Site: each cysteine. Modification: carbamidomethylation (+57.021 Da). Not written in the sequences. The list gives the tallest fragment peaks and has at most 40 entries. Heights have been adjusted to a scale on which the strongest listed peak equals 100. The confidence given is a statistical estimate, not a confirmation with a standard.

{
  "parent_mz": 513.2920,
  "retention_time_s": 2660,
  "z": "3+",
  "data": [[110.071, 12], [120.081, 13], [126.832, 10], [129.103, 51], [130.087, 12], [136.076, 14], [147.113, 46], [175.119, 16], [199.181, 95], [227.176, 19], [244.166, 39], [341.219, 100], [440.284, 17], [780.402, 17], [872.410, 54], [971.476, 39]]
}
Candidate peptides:
1) ILIGDRDVTDVPPK (confidence 90%)
Modified residues: none
Monoisotopic mass: 1536.8512 Da
Mass error: +2.0 ppm
Share of listed intensity explained: 68%
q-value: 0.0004
Interpreted peaks: 129.103: y1-18 | 130.087: y1-17 | 147.113: y1 | 199.181: a2 | 227.176: b2 | 244.166: y2 | 341.219: y3 | 440.284: y4

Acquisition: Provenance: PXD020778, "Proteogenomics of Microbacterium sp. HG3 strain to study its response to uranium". The sample under study is from Microbacterium sp. Sample conditions: strain: HG3. Proteins were subjected to digestion with trypsin. The instrument used was Q Exactive HF.